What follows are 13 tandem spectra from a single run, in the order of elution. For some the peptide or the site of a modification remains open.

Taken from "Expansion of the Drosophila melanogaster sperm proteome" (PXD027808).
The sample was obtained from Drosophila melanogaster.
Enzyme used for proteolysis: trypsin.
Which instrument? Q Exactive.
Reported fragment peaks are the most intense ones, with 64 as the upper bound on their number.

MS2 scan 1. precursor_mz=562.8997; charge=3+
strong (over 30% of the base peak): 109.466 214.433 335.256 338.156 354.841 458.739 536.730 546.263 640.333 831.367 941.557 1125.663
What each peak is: none made
Suggested sequence: no peptide assigned
Measured neutral mass: 1685.677 Da

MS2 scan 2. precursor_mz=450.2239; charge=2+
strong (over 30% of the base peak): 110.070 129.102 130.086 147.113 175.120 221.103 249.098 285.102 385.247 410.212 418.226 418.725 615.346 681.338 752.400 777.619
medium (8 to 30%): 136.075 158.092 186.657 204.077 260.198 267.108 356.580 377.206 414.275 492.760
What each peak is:
m/z 147.113: y1 +K
m/z 260.198: y2 +L
m/z 414.275: y4 +PG
m/z 615.346: y6 +NS
m/z 752.400: y7 +H
m/z 285.102: b2 +M(+15.99)H
m/z 129.102: y1-H2O
m/z 130.086: y1-NH3
m/z 221.103: b2-CH4SO
m/z 418.226: precursor-CH4SO++
m/z 110.070: imm H
Suggested sequence: M(+15.99)HNSPGLK (confidence 0.45) / M(+15.99)HNSPGIK (confidence 0.45)
I/L variants: identical fragment masses.
Measured neutral mass: 898.433 Da

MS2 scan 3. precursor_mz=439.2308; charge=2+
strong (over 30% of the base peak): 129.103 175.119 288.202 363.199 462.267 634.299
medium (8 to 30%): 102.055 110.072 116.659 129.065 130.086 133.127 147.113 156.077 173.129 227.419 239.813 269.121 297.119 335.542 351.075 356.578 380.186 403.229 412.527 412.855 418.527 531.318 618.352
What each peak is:
m/z 175.119: y1 +R
m/z 288.202: y2 +L
m/z 403.229: y3 +D
m/z 531.318: y4 +K
m/z 618.352: y5 +S
Suggested sequence: QMSKDLR (confidence 0.95)
Measured neutral mass: 876.447 Da

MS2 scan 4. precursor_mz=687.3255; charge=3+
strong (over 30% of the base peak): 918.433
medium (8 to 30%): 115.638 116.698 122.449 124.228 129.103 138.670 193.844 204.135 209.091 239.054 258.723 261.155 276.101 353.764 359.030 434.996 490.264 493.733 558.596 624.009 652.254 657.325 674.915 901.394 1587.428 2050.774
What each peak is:
m/z 204.135: y2 +GK
m/z 261.155: y3 +G
m/z 490.264: y5 +QT
m/z 918.433: y9
m/z 657.325: b6
m/z 493.733: b10++
m/z 129.103: y1-H2O
Suggested sequence: NKDDAITGNGGVGNEQQTGGK (confidence 0.90)
Measured neutral mass: 2058.955 Da

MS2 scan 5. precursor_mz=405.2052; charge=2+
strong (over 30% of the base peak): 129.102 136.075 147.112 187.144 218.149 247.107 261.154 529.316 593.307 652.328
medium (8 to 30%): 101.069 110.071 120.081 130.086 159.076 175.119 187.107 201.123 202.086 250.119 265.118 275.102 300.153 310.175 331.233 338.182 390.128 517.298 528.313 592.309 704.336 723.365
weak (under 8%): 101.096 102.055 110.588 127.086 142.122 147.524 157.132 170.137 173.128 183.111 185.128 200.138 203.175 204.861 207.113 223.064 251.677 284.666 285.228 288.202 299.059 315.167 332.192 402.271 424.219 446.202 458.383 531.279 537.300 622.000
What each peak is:
m/z 147.112: y1 +K
m/z 218.149: y2 +A
m/z 331.233: y3 +I
m/z 402.271: y4 +A
m/z 517.298: y5 +D
m/z 129.102: y1-H2O
m/z 130.086: y1-NH3
m/z 200.138: y2-H2O
m/z 201.123: y2-NH3
m/z 275.102: b2-H2O
m/z 390.128: b3-H2O
m/z 102.055: a1
m/z 265.118: a2
m/z 300.153: internal DAI
m/z 136.075: imm Y
Suggested sequence: EYDAIAK (confidence 0.95)
Measured neutral mass: 808.396 Da

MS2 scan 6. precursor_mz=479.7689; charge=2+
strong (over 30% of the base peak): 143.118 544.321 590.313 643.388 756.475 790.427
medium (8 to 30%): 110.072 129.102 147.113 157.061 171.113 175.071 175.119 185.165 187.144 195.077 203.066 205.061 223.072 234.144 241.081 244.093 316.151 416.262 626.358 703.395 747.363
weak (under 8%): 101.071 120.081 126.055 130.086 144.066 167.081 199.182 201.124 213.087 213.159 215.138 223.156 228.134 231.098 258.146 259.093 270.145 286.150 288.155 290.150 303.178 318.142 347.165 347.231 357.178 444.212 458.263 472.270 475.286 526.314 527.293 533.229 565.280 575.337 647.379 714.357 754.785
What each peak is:
m/z 175.119: y1 +R
m/z 303.178: y2 +Q
m/z 416.262: y3 +L
m/z 544.321: y4 +Q
m/z 643.388: y5 +V
m/z 756.475: y6 +I
m/z 203.066: b2 +SD
m/z 316.151: b3 +I
m/z 286.150: y2-NH3
m/z 526.314: y4-H2O
m/z 527.293: y4-NH3
m/z 626.358: y5-NH3
m/z 175.071: a2
m/z 288.155: a3
m/z 185.165: internal IV-CO
m/z 213.159: internal IV
m/z 228.134: internal VQ
m/z 101.071: imm Q
Suggested sequence: SDIVQLQR (confidence 0.95)
Measured neutral mass: 957.523 Da

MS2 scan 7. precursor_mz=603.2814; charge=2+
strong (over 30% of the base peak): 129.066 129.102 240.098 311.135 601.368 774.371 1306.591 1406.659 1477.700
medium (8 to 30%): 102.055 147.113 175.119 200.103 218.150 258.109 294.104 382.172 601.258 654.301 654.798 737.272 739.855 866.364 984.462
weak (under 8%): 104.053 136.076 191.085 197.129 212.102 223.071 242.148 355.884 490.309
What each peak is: none made
Suggested sequence: not identified
Measured neutral mass: 1204.548 Da

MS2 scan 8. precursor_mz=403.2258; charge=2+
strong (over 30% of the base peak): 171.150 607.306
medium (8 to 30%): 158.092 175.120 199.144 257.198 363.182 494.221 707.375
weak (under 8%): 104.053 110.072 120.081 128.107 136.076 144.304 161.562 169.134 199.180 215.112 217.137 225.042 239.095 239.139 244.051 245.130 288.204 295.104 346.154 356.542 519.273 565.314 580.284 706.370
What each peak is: none made
Suggested sequence: unidentified
Measured neutral mass: 804.437 Da

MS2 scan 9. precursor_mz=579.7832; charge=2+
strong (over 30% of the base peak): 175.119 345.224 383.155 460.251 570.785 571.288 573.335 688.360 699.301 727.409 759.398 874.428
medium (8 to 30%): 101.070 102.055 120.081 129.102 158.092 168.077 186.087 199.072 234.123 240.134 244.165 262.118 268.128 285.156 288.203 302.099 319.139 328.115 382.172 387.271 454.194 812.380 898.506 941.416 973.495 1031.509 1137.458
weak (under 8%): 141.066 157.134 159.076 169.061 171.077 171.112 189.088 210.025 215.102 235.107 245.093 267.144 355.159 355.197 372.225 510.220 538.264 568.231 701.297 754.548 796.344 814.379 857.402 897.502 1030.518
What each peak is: none made
Suggested sequence: no reliable match
Measured neutral mass: 1157.552 Da

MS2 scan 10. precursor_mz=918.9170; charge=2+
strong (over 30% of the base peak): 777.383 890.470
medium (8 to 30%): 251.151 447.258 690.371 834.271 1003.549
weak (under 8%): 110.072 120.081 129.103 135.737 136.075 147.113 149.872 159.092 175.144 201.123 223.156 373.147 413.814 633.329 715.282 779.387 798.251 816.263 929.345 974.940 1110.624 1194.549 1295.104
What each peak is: none made
Suggested sequence: unknown
Measured neutral mass: 1835.819 Da

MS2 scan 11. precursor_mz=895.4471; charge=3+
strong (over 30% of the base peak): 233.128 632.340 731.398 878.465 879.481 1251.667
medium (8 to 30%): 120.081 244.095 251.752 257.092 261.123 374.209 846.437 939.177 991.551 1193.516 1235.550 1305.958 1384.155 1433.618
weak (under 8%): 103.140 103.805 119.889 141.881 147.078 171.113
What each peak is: none made
Suggested sequence: no confident match
Measured neutral mass: 2683.319 Da

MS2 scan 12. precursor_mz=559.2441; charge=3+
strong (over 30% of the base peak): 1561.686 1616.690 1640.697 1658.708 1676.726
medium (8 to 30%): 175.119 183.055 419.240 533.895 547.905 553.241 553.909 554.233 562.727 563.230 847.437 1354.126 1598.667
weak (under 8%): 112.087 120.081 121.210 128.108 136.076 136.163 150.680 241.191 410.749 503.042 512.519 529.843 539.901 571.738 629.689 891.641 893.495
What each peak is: none made
Suggested sequence: not identified
Measured neutral mass: 1674.710 Da

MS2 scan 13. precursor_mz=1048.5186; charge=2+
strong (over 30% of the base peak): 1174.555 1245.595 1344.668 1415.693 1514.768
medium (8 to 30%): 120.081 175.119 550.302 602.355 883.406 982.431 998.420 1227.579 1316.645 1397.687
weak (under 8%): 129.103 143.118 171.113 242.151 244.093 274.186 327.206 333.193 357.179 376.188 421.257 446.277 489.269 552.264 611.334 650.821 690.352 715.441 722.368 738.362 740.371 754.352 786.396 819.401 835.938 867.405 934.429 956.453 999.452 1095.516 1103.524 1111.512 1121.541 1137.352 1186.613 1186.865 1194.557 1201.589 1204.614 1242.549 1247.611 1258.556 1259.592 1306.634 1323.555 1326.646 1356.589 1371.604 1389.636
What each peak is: none made
Suggested sequence: no peptide assigned
Measured neutral mass: 2095.023 Da